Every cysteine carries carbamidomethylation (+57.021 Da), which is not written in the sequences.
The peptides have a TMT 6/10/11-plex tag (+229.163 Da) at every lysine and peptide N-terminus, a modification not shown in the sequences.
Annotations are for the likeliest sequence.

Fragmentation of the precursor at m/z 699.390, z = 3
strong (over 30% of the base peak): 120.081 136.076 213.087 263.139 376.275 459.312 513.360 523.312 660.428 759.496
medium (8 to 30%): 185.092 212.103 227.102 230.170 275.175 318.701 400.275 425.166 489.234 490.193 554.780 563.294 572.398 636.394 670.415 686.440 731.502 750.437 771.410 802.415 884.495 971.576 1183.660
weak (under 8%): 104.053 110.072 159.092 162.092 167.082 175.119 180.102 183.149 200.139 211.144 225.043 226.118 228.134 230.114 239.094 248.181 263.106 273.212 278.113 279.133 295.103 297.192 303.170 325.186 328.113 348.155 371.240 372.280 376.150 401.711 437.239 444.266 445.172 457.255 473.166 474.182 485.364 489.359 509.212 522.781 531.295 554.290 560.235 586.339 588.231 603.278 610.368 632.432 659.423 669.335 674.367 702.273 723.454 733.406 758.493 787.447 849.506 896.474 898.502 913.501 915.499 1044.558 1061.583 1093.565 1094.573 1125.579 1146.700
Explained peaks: y1 +K at 376.28, y2 +M[+15.9949] at 523.31, y3 +L at 636.39, y3++ at 318.70, y4 +N at 750.44, y5 +Y at 913.50, y5++ at 457.26, y7 +PD at 1125.58, y7++ at 563.29, y9++ +PD at 669.34, b2 +GL at 400.28, b3 +L at 513.36, b4 +F at 660.43, b5 +V at 759.50, b7 +PD at 971.58, b9 +PD at 1183.66, y2-CH4SO at 459.31, y3-CH4SO at 572.40, y4-CH4SO at 686.44, y4-NH3 at 733.41, y5-CH4SO at 849.51, y5-NH3 at 896.47, y7-CH4SO at 1061.58, y7-CH4SO++ at 531.30, y7-H2O++ at 554.29, y7-NH3++ at 554.78, a2 at 372.28, a3 at 485.36, a4 at 632.43, a5 at 731.50, internal PD-CO at 185.09, internal NL-CO at 200.14, internal PD at 213.09, internal NL at 228.13, internal YN at 278.11, internal DPD at 328.11, internal PDY at 376.15, internal PDPD at 425.17, internal PDYN at 490.19, internal PDPDY at 588.23, internal PDYNL at 603.28, internal PDPDYN at 702.27, imm(M) at 104.05, imm(F) at 120.08, imm(Y) at 136.08, cleaved tag at 230.17
Likeliest peptide: GLLFVPDPDYNLM[+15.9949]K (0.99)
Modifications: oxidation on M13
Elemental formula: C92[13C]8H156N18[15N]2O26S
Calculated mass: 2095.1429 Da
Share of listed intensity explained: 72%
Bond coverage: 10 of 13
Precursor neutral mass: 2095.148 Da
Residues the ladder does not order: G1-L2, P6-D7, P8-D9

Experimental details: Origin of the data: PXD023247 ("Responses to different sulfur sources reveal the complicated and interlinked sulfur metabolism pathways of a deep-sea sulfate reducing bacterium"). This sample is of Oceanidesulfovibrio marinus origin. Sample conditions: run type: fraction series; strain: CS1; material: cells. Protease for the digest: trypsin. Data were collected with HCD fragmentation on Q Exactive Plus.